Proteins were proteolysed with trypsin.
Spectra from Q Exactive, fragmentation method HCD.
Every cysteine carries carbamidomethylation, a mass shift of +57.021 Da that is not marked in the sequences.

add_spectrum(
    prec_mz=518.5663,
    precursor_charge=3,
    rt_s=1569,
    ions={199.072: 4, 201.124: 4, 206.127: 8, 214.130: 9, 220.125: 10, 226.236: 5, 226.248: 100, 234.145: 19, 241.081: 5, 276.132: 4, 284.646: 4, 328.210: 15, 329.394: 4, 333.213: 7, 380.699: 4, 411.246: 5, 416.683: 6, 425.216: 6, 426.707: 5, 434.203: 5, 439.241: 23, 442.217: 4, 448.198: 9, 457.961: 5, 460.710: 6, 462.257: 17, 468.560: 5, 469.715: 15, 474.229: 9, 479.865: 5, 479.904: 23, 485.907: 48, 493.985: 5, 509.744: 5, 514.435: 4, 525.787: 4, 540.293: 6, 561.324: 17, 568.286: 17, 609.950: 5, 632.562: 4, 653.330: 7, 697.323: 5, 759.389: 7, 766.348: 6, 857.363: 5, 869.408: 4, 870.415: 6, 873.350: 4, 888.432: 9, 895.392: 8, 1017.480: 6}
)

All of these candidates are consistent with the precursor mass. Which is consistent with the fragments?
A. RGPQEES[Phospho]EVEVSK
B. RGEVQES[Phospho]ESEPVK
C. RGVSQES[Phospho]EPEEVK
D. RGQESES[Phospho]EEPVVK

A; RGPQEES[Phospho]EVEVSK.

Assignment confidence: 0.99
Fragment matches: 214.13 [b2], 220.13 [b4^2], 234.15 [y2], 276.13 [b5-NH3^2], 284.65 [b5^2], 333.21 [y3], 411.25 [a4], 439.24 [b4], 448.20 [b8-H3PO4^2], 462.26 [y4], 485.91 [parent-H3PO4^3], 540.29 [a5], 561.32 [y5], 568.29 [b5], 697.32 [b6], 759.39 [y7-H3PO4], 766.35 [b7-H3PO4], 857.36 [y7], 888.43 [y8-H3PO4], 895.39 [b8-H3PO4], 1017.48 [y9-H3PO4]